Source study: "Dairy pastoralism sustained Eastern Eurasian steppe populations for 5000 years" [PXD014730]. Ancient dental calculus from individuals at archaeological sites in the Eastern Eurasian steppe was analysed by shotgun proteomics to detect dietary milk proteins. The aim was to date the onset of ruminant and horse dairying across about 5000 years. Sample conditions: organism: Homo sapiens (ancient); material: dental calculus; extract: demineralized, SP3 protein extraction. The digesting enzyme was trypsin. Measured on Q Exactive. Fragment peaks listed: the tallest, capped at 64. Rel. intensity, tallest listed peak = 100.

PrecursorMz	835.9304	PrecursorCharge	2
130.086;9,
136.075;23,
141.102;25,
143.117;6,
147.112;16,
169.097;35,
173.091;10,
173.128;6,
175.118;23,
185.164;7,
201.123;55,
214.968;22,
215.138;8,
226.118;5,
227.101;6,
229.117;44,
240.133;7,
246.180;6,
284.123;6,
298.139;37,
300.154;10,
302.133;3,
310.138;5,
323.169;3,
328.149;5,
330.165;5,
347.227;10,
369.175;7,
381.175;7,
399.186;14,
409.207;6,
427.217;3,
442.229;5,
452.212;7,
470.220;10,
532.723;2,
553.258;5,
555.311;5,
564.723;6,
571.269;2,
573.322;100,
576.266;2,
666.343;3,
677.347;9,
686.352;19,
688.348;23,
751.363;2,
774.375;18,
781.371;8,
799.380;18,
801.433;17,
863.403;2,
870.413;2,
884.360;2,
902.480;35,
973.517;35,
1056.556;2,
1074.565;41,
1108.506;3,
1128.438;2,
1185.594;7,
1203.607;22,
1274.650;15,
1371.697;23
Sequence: DLAPAETATLDPETVK [99%]
Modifications: none | Calculated monoisotopic mass: 1669.8410 Da | Mass error: +3.1 ppm | Explained intensity: 78% | Bonds covered: 13 of 15 | Observed mass: 1669.846 Da
Marked peaks: 130.086 (y1-NH3), 141.102 (internal AP-CO), 147.112 (y1), 169.097 (internal AP), 173.091 (internal TA), 201.123 (a2), 215.138 (internal TL), 227.101 (internal PE), 229.117 (b2), 240.133 (internal APA), 246.180 (y2), 284.123 (internal AET-H2O), 298.139 (internal PAE), 300.154 (b3), 302.133 (internal AET), 310.138 (internal PET-H2O), 328.149 (internal PET), 330.165 (internal TLD), 347.227 (y3), 369.175 (internal APAE), 399.186 (internal PAET), 427.217 (internal TLDP), 470.220 (internal PAETA), 555.311 (y5-H2O), 571.269 (internal PAETAT), 573.322 (y5), 677.347 (y13-H2O 2+), 686.352 (y13 2+), 688.348 (y6), 751.363 (b8-H2O), 801.433 (y7), 870.413 (b9), 902.480 (y8), 973.517 (y9), 1056.556 (y10-H2O), 1074.565 (y10), 1185.594 (y11-H2O), 1203.607 (y11), 1274.650 (y12), 1371.697 (y13)